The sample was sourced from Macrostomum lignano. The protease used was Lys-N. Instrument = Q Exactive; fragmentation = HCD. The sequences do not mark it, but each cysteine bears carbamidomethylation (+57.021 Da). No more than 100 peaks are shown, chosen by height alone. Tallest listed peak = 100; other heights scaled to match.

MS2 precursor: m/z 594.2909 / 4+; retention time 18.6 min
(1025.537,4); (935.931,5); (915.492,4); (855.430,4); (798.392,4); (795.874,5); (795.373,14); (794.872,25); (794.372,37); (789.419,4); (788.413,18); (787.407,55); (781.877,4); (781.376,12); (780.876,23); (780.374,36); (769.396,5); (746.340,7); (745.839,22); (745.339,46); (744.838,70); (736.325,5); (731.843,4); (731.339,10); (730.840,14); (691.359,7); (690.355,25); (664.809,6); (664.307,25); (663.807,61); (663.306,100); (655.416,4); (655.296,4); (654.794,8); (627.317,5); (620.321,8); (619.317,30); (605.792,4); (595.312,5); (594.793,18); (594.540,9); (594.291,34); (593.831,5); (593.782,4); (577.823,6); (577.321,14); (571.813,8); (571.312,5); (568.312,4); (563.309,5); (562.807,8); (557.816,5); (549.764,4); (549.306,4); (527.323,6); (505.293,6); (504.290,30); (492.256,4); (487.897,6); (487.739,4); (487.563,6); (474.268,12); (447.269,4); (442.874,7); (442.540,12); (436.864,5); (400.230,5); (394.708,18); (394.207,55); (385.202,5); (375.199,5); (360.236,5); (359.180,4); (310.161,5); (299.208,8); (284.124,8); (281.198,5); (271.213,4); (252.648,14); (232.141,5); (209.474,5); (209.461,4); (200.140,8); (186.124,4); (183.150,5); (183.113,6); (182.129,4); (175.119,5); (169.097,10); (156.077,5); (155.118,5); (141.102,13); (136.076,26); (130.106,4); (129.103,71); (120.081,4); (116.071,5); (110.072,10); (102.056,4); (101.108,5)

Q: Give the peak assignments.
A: 101.108 [a(1)], 102.056 [immonium E], 110.072 [immonium H], 136.076 [immonium Y], 141.102 [int. PA-28], 169.097 [int. PA], 175.119 [y(1)], 186.124 [int. KG], 232.141 [y(2)], 252.648 [y(5)(2+)], 284.124 [int. PAD], 310.161 [y(6)(2+)], 360.236 [y(3)], 385.202 [y(8)-18(2+)], 394.207 [y(8)(2+)], 394.708 [y(8)(2+) M+1], 442.540 [b(10)(3+)], 442.874 [b(10)(3+) M+1], 447.269 [y(4)], 504.290 [y(5)], 505.293 [y(5) M+1], 594.291 [precursor(4+)], 594.540 [precursor(4+) M+1], 594.793 [precursor(4+) M+2], 605.792 [b(9)(2+)], 619.317 [y(6)], 620.321 [y(6) M+1], 654.794 [b(10)-17(2+)], 655.296 [b(10)-17(2+) M+1], 663.306 [b(10)(2+)], 663.807 [b(10)(2+) M+1], 664.307 [b(10)(2+) M+2], 664.809 [b(10)(2+) M+3], 690.355 [y(7)], 691.359 [y(7) M+1], 736.325 [b(11)-17(2+)], 744.838 [b(11)(2+)], 745.339 [b(11)(2+) M+1], 745.839 [b(11)(2+) M+2], 746.340 [b(11)(2+) M+3], 769.396 [y(8)-18], 787.407 [y(8)], 788.413 [y(8) M+1], 789.419 [y(8) M+2], 794.372 [b(12)(2+)], 794.872 [b(12)(2+) M+1], 795.373 [b(12)(2+) M+2], 795.874 [b(12)(2+) M+3], 935.931 [b(15)(2+)]

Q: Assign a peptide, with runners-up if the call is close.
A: KERHNREMEDYVPADGSKGR (99%)